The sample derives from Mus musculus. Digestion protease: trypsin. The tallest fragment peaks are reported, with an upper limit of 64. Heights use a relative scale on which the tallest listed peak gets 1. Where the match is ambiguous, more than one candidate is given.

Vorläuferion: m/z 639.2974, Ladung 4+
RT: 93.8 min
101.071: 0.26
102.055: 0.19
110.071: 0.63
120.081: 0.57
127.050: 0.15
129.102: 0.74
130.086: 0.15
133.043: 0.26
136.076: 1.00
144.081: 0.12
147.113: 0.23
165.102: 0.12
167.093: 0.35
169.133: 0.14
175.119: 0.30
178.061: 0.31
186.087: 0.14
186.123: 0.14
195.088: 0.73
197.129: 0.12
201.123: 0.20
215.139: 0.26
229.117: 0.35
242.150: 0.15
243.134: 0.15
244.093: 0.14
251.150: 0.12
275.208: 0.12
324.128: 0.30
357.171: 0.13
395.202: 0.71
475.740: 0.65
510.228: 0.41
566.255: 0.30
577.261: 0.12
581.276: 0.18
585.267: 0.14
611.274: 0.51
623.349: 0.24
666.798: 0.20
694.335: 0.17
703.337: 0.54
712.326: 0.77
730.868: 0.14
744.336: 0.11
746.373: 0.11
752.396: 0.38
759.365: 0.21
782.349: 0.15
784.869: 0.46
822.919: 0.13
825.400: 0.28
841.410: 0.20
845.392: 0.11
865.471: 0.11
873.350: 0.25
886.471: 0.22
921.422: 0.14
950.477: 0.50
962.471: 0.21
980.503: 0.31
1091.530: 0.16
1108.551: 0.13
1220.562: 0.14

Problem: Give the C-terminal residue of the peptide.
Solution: That is arginine (R).

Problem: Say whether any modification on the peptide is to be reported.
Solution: Yes, carbamidomethylation on C7 and deamidation on N18.

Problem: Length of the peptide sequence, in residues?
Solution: It contains 21 residues.

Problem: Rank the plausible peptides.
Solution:
1. GHELEFC[Carbamidomethyl]LYGKEEHLTTN[Deamidated]GYR: 99%

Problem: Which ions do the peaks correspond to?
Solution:
ion	m/z
E immonium	102.06
H immonium	110.07
F immonium	120.08
C(cam) immonium	133.04
Y immonium	136.08
a2	167.09
y1	175.12
GK internal	186.12
b2	195.09
LT-H2O internal	197.13
LT internal	215.14
EL internal	243.13
HL internal	251.15
b3	324.13
b6^2	357.17
y3	395.20
y4	510.23
b5	566.26
b14^3	577.26
y5	611.27
y12-H2O^2	694.34
y12^2	703.34
y6	712.33
y13^2	784.87
y7	825.40
y14^2	841.41
b7	873.35
y15^2	921.42
y8	962.47
y9	1091.53
y10	1220.56

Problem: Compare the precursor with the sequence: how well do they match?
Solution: That is an error of +0.4 ppm, since the calculated m/z is 639.2971.